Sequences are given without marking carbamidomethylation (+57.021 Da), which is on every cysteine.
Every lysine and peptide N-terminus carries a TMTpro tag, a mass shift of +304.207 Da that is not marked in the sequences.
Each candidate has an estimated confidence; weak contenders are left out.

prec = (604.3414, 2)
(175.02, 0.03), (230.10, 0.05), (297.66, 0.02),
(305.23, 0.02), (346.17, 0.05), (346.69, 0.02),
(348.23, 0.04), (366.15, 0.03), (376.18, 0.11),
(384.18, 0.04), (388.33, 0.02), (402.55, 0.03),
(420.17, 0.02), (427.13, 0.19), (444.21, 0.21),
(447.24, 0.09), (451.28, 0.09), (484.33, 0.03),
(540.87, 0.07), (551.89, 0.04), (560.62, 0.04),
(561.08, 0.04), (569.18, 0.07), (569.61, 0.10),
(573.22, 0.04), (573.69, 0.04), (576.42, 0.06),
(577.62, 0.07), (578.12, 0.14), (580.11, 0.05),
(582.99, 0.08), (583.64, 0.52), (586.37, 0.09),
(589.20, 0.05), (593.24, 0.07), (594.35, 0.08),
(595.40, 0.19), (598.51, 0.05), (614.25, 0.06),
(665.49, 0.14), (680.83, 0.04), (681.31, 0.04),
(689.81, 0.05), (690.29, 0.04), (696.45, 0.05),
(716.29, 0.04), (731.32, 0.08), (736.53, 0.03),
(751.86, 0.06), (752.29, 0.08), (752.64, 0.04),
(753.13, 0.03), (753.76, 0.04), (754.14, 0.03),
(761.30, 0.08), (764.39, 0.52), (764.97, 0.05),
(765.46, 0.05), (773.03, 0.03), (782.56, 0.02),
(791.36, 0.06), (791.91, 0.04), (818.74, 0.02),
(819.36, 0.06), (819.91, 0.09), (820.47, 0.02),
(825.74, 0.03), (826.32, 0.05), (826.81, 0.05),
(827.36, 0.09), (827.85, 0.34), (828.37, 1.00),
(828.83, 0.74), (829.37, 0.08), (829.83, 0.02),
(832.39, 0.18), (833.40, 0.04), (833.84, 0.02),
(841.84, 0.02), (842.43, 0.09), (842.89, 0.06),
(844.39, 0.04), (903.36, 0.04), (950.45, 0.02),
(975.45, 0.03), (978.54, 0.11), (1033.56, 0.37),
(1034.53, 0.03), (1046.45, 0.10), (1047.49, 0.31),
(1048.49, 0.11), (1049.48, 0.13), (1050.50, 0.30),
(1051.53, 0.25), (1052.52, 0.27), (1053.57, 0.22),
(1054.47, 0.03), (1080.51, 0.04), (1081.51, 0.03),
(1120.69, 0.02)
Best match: AAFAVPGDR (0.99)
Theoretical neutral mass: 1206.6682 Da
Intensity explained: 23%
Bonds covered: 6 of 8
Protein: asparagine synthase (glutamine-hydrolyzing) (KY5_0162c, A0A291Q0G2)
Species: Streptomyces formicae
Observed mass: 1206.668 Da
Annotation:
y1: 175.02
a1: 348.23
b1: 376.18
y4-NH3: 427.13
y4: 444.21
b2: 447.24
b3: 594.35
precursor-H2O 2+: 595.40
y6: 614.25
b4: 665.49
y7: 761.30
b5: 764.39
y8: 832.39
y8 13C: 833.40
b8: 1033.56
b8 13C: 1034.53

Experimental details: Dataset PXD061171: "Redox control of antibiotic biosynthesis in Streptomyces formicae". The sample originates from Streptomyces formicae. Sample conditions: material: whole-cell biomass; medium: SFM agar; time: 5 days growth. The digesting enzyme was trypsin. The peptide ions were fragmented by CID; the mass spectrometer was Orbitrap Eclipse. Fragment tolerance: 0.5 m/z.